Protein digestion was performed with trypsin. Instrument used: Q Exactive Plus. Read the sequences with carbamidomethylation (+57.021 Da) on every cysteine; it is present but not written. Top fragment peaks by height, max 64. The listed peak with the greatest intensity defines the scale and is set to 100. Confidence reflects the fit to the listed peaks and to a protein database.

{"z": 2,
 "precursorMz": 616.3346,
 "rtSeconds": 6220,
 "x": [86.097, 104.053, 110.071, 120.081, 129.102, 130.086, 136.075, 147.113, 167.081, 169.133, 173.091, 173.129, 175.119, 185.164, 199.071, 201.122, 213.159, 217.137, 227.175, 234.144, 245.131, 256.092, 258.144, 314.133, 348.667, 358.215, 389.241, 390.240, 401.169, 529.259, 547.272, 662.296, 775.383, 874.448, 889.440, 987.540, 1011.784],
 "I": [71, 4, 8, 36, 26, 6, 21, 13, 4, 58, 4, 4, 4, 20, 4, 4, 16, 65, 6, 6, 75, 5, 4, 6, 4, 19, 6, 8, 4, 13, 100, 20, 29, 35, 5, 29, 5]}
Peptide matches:
1) LMIVLDPSESK (0.99)
Chemical formula: C54H94N12O18S | Monoisotopic mass: 1230.6530 Da | Intensity explained: 75% | Cleavages seen: 7 of 10 | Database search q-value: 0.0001 | Protein's organism: Plasmodium berghei | Observed mass: 1230.655 Da | Order not fixed by the main ion series: L1-M2, P7-E9
Peak identities: 86.097: imm L/I, 104.053: imm M, 129.102: y1-18, 130.086: y1-17, 147.113: y1, 185.164: internal IV-28, 213.159: internal IV, 217.137: a2, 234.144: y2, 245.131: b2, 314.133: internal PSE, 358.215: b3, 401.169: internal PSES, 529.259: y5-18, 547.272: y5, 662.296: y6, 775.383: y7, 874.448: y8, 987.540: y9